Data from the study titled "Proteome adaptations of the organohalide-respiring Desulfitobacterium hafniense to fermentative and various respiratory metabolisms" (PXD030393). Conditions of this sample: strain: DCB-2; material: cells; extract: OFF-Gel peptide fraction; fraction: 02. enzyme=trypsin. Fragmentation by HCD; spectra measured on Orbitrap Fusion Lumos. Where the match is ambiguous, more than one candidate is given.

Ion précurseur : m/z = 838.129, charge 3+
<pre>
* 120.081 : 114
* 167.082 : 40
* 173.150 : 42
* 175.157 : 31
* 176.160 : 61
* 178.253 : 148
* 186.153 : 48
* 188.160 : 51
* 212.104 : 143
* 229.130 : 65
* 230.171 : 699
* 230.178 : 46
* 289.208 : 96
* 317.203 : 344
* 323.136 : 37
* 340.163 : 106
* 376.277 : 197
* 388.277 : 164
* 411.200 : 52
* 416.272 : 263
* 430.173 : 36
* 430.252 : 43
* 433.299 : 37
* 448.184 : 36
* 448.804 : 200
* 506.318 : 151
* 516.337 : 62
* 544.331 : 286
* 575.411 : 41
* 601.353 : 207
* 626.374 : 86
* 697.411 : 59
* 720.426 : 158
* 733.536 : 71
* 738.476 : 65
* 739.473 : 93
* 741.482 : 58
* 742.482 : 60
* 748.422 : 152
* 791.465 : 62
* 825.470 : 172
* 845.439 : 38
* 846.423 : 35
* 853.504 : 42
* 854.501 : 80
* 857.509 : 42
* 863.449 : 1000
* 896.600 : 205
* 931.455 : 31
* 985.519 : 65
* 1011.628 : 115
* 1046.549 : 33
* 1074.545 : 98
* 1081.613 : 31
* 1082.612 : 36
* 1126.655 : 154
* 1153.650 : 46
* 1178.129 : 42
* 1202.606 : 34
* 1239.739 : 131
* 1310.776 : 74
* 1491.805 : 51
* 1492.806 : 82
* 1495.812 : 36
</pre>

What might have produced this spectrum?
[+229.1629]-SVQGFDPNQALDDYK[+229.1629]K[+229.1629]
Confidence in the match: secure, 99%

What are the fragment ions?
120.081 F immonium, 212.104 PN internal, 230.171 whole tag, 289.208 a1, 317.203 b1, 340.163 PNQ internal, 376.277 y1, 388.277 a2, 411.200 PNQA internal, 416.272 b2, 448.184 QGFD internal, 448.804 y3 2+, 506.318 y4 2+, 516.337 a3, 544.331 b3, 601.353 b4, 720.426 a5, 733.536 y2, 748.422 b5, 825.470 y10 2+, 845.439 b6-H2O, 846.423 b6-NH3, 863.449 b6, 896.600 y3, 1011.628 y4, 1046.549 a8, 1074.545 b8, 1126.655 y5, 1202.606 b9, 1239.739 y6, 1310.776 y7

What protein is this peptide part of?
FAD-dependent pyridine nucleotide-disulphide oxidoreductase (Dhaf_1505, B8FP32), residues 542 to 557.